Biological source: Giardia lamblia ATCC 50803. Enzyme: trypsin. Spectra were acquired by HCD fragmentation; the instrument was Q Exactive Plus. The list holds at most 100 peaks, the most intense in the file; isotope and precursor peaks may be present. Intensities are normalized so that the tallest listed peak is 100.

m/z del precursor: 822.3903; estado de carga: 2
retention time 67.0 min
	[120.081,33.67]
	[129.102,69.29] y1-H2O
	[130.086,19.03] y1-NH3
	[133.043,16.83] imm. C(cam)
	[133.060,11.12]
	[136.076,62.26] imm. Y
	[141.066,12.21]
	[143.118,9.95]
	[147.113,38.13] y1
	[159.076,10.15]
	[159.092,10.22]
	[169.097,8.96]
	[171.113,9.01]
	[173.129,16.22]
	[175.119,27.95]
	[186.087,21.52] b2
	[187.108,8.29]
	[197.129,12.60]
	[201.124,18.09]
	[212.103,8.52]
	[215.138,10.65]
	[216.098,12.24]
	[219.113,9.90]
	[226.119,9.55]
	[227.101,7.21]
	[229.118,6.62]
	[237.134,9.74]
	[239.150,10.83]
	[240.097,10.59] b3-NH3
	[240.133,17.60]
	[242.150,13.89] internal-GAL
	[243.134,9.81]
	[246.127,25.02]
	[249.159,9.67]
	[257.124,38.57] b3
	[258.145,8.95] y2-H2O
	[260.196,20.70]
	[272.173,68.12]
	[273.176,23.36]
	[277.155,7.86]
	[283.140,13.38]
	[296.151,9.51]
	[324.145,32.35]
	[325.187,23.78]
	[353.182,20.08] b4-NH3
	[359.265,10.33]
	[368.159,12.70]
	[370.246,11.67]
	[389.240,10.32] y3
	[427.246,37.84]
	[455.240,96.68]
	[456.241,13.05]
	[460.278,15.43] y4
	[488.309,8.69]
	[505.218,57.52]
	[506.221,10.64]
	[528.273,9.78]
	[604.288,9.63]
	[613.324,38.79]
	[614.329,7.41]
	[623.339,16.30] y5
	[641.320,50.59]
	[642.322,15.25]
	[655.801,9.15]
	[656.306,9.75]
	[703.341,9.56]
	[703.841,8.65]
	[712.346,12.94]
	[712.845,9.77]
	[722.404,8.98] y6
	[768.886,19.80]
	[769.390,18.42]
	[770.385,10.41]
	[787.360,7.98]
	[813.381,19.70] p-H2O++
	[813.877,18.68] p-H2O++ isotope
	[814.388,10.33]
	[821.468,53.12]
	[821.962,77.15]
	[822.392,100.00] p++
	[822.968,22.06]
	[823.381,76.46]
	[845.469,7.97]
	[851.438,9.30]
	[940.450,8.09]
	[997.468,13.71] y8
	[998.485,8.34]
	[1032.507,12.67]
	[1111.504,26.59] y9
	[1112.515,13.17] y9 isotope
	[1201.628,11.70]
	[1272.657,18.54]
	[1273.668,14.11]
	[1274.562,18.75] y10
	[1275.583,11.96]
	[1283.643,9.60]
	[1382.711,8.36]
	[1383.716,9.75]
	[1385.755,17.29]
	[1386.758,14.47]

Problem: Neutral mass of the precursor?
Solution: Computed: 1642.766 Da. Method: (m/z − 1.00728) × 2.

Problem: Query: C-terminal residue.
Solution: Lysine, i.e. K.

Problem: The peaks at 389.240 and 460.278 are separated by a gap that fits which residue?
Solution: It works out to 71.038, which fits alanine (A) (residue mass 71.037).

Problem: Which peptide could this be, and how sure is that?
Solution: {"QGALYNC[Carbamidomethyl]DVYALEK": "99%"}

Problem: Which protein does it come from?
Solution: Multidrug resistance-associated protein 1 (GL50803_0028379, A8B3T0, Giardia intestinalis), residues 52 to 65.

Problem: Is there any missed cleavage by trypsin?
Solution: Count: 0.